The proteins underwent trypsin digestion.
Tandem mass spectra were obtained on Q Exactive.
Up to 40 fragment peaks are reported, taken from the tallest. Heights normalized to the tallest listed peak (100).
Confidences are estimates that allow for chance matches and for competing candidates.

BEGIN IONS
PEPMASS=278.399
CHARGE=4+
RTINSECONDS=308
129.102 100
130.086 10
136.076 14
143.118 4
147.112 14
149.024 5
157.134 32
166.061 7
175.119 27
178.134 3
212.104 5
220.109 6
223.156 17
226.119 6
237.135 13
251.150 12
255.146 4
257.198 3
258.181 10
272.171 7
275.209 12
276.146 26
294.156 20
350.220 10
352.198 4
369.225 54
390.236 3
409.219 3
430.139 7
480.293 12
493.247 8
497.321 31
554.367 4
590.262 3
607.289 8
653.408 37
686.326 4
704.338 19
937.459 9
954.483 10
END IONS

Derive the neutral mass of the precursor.
M = (m/z − 1.00728) × 4 = 1109.567 Da.

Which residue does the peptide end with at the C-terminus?
Lysine, i.e. K.

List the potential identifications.
GVHIPNCDKK
Match confidence: almost certain

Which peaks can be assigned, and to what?
147.112  y1
275.209  y2
390.236  y3
493.247  y4
607.289  y5
704.338  y6
409.219  y7(2+)
954.483  y8
294.156  b3
130.086  y1-NH3
257.198  y2-H2O
258.181  y2-NH3
590.262  y5-NH3
686.326  y6-H2O
937.459  y8-NH3
276.146  b3-H2O
129.102  a2
212.104  internal PN
223.156  internal HI-CO
237.135  internal VH
251.150  internal HI
350.220  internal VHI
430.139  internal PNCD

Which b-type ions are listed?
b3.

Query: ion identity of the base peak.
m/z 129.102 is due to a2, that is, the first 2 residues (GV), charge 1+, minus CO.